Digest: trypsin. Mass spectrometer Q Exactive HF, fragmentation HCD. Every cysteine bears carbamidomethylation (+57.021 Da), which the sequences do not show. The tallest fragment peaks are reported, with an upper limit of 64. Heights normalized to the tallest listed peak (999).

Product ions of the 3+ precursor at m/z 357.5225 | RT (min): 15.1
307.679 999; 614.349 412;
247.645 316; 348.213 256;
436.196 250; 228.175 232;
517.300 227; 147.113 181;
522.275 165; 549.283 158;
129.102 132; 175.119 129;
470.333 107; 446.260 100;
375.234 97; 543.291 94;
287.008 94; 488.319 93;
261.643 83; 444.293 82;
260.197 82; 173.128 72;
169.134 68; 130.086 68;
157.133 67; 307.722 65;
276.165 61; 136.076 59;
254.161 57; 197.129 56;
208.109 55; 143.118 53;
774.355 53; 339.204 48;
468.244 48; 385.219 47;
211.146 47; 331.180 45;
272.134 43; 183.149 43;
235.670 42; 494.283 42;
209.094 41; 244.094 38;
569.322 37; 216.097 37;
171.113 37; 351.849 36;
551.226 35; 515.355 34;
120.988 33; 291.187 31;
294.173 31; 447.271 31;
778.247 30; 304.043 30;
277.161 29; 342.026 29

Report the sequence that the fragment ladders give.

A neutral mass of 1069.546 Da follows from the precursor at m/z 357.5225 with charge 3+.

y series read C-terminus first; origin at water plus a proton (19.018):
y1 175.119: +156.101 = R
y2 276.165: +101.046 = T
y3 436.196: +160.031 = C(+57.02)
y4 549.283: +113.087 = L/I
Spacing between the final y ion and MH+: 521.27 = a gap (residues unknown)

The b ions, taken from the N-terminus, build up from a proton (1.007):
b2 272.134: +271.127 = a gap that fits D + R (order open)
b3 385.219: +113.085 = L/I
b4 522.275: +137.056 = H

Reading, N- to C-terminus: [gap 271.127]LHLCTR (unresolved stretches are given as masses). Each L may be isoleucine.

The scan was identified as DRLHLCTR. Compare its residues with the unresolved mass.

271.127 = DR (calculated 271.128)
The whole peptide comes to 1069.545 Da, against 1069.546 measured.

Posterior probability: 0.99
Fragment assignments:
175.119,y1
261.643,b4^2
272.134,b2
276.165,y2
351.849,parent-NH3^3
385.219,b3
436.196,y3
494.283,a4
522.275,b4
549.283,y4